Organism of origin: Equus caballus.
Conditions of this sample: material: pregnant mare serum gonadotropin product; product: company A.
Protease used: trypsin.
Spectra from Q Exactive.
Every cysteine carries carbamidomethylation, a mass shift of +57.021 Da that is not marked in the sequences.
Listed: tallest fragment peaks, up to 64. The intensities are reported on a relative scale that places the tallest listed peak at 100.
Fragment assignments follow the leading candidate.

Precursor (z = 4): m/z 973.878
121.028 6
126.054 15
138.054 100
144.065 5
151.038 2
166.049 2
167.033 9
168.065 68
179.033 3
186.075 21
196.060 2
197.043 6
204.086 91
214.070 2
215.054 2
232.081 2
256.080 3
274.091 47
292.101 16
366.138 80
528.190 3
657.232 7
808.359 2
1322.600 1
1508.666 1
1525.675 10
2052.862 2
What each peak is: no assignments
ID: no reliable match